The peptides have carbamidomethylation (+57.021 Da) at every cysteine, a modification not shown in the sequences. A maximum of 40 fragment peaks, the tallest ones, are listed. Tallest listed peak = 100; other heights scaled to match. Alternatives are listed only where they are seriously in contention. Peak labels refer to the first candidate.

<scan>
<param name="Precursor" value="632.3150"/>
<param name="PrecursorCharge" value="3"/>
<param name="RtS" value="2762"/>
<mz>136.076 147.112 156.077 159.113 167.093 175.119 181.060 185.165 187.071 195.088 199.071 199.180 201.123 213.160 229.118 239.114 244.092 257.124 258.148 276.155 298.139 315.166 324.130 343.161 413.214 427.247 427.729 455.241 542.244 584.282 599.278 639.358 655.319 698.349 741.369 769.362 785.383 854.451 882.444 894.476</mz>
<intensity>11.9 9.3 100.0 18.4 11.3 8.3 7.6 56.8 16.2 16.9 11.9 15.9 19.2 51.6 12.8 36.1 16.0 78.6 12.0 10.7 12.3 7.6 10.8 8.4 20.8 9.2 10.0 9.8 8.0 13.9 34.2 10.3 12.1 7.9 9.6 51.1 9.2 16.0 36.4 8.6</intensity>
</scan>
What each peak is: 156.077 (y1), 298.139 (b3-H2O)
Leading candidate: DVTMTPPSPSLIQKEDH
Match probability: 15%
Other candidates: LEK(+43.01)TFHDSPYALAMTK [10%]; (+43.01)-LEKTFHDSPYALAMTK [5%]

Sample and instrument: Proteins were digested with trypsin. Fragmentation method: HCD.